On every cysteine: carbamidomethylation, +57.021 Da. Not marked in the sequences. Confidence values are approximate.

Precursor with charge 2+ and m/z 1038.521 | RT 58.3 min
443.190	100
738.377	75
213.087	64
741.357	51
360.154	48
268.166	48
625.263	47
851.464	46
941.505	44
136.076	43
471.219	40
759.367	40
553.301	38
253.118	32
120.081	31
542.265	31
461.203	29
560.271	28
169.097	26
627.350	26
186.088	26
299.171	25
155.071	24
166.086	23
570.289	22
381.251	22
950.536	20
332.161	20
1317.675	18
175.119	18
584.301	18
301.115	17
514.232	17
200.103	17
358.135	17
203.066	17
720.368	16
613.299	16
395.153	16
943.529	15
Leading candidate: QAPDFTVPAVLGDGQIVDSF, probability 60%
Observed mass: 2075.027 Da
Ion assignments:
m/z 120.081: Imm-F
m/z 166.086: y1
m/z 200.103: b2
m/z 253.118: y2
m/z 395.153: b4-17
m/z 741.357: b7-18
m/z 759.367: b7
m/z 1317.675: y13

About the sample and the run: Origin (species): Methylomonas sp. The study asks why a single-point mutation (L219M) in alanyl-tRNA synthetase raises lactate tolerance in the methanotroph Methylomonas sp. DH-1. Whole-cell proteomes of strains carrying wild-type AlaRS or AlaRS L219M were compared under normal growth and lactate stress. The sample: strain: DH-1; material: cells; medium: nitrate mineral salts medium with 20% methane. Protein digestion was performed with trypsin. Mass spectrometer: Q Exactive Plus. Fragmentation method: HCD.